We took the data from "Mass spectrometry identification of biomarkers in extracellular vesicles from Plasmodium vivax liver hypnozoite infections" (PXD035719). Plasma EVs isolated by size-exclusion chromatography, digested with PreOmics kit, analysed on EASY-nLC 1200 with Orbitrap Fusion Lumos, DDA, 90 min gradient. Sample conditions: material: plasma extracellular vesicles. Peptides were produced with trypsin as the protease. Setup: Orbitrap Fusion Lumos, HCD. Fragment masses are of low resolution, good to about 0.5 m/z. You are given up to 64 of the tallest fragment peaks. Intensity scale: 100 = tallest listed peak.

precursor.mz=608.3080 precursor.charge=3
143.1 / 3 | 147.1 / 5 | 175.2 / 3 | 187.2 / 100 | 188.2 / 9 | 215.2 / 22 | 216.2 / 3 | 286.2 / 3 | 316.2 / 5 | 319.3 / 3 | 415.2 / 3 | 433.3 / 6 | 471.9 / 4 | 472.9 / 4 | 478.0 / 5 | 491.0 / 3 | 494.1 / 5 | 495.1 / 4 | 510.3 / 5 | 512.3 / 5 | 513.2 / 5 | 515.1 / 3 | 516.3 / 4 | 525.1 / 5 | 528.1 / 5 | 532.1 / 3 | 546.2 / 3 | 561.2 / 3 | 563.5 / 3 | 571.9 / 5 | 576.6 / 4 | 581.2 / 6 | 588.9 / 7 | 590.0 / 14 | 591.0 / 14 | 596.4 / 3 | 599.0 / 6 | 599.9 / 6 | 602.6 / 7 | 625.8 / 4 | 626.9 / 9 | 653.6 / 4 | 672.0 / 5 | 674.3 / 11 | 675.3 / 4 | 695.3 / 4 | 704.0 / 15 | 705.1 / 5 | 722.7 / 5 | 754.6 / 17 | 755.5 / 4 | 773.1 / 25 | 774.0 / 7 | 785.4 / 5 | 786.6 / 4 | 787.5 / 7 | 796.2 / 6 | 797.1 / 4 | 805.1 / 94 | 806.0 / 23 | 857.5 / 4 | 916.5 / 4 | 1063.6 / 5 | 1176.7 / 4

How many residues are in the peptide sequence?
16 amino acid residues.

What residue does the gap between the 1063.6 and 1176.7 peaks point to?
Gap: 113.1 | Match: leucine or isoleucine (L/I) | Residue mass: 113.1

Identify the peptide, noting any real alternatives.
- TITTTEIM[Oxidation]NKPEETAK | 0.99

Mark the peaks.
187.2 -> a2, 805.1 -> y14²⁺, 215.2 -> b2, 754.6 -> y13²⁺, 704.0 -> y12²⁺, 674.3 -> y6, 588.9 -> y10²⁺, 785.4 -> y7-NH3, 1063.6 -> y9, 147.1 -> y1, 316.2 -> b3, 653.6 -> y11²⁺, 675.3 -> y6+i, 1176.7 -> y10, 916.5 -> y8, 319.3 -> y3

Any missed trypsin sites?
No site was missed.

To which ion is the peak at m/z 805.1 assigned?
m/z 805.1, ion y14²⁺, the last 14 residues (TTTEIMNKPEETAK), charge 2+.

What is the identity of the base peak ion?
For m/z 187.2, the assignment is a2: the first 2 residues (TI), charge 1+, minus CO.

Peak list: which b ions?
b2 and b3.